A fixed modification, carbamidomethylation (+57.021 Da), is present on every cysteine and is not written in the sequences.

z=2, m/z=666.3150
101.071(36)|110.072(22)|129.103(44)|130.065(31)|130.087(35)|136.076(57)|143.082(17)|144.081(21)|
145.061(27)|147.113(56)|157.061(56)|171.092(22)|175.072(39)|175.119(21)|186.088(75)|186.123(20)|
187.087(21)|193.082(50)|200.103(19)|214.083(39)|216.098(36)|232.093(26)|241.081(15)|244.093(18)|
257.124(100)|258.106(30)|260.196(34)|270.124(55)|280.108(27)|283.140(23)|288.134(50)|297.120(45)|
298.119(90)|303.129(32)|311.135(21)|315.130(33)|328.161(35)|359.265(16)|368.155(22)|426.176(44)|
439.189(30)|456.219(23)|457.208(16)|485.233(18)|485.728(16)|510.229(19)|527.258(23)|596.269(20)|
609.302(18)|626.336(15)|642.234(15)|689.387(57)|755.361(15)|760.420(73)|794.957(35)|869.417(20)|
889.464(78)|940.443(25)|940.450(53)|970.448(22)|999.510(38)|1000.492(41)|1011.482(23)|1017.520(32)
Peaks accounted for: 101.071 immonium Q, 175.072 y(2)-H2O, 186.088 b(2), 193.082 y(2), 200.103 AAG internal, 216.098 AGS internal, 232.093 y(3)-H2O, 257.124 b(3), 297.120 ENA-H2O internal, 303.129 y(4)-H2O, 311.135 b(4)-NH3, 315.130 ENA internal, 328.161 b(4), 439.189 b(5)-NH3, 456.219 b(5), 510.229 b(6)-NH3, 527.258 b(6), 609.302 b(7)-NH3, 626.336 b(7), 755.361 b(8), 869.417 b(9), 940.450 b(10), 1011.482 b(11)
Top candidate: ANAAQAVENAAAGSS 0.99
Monoisotopic mass: 1330.6113 Da
Intensity explained: 36%
From protein: Mitochondrial ATP synthase epsilon chain domain-containing protein (BJF96_g425, A0A2J8FML9)
Residues: 63-77
Protein's organism: Verticillium dahliae
Measured neutral mass: 1330.615 Da

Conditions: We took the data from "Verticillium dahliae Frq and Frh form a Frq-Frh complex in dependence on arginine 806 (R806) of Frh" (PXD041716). This sample is of Verticillium dahliae JR2 origin. Experimental condition: strain: JR2; material: mycelium; medium: simulated xylem medium; time: 2 days; extract: GFP pull-down eluate. Enzyme: trypsin. These spectra were measured on Q Exactive HF. Charge deconvolution was applied to those fragments whose charge was readable.